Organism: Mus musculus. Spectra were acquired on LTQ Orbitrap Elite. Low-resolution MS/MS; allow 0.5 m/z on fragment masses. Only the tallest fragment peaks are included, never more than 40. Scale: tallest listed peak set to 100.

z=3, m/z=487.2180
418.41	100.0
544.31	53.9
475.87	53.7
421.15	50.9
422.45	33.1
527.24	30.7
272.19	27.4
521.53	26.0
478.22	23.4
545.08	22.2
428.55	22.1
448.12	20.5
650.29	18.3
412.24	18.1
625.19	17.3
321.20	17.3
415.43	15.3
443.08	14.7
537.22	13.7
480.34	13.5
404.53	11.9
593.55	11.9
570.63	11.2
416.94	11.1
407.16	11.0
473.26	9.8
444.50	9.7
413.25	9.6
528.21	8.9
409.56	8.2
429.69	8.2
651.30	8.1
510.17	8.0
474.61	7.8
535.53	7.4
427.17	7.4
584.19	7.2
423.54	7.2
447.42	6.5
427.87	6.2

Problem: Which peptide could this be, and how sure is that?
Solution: RAS[Phospho]DDGKLTDSSK
Confidence in the match: very high, 99%
Not ruled out: n/a

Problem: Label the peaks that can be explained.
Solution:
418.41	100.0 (y8(2+))
544.31	53.9 (?)
475.87	53.7 (y9(2+))
421.15	50.9 (?)
422.45	33.1 (?)
527.24	30.7 (b5-H3PO4)
272.19	27.4 (?)
521.53	26.0 (b10-H3PO4(2+))
478.22	23.4 (?)
545.08	22.2 (?)
428.55	22.1 (?)
448.12	20.5 (?)
650.29	18.3 (y6)
412.24	18.1 (b4-H3PO4)
625.19	17.3 (b5)
321.20	17.3 (y3)
415.43	15.3 (?)
443.08	14.7 (?)
537.22	13.7 (y5)
480.34	13.5 (?)
404.53	11.9 (?)
593.55	11.9 (?)
570.63	11.2 (?)
416.94	11.1 (?)
407.16	11.0 (?)
473.26	9.8 (?)
444.50	9.7 (?)
413.25	9.6 (?)
528.21	8.9 (b5-H3PO4 M+1)
409.56	8.2 (?)
429.69	8.2 (?)
651.30	8.1 (y6 M+1)
510.17	8.0 (b4)
474.61	7.8 (?)
535.53	7.4 (?)
427.17	7.4 (?)
584.19	7.2 (b6-H3PO4)
423.54	7.2 (?)
447.42	6.5 (?)
427.87	6.2 (?)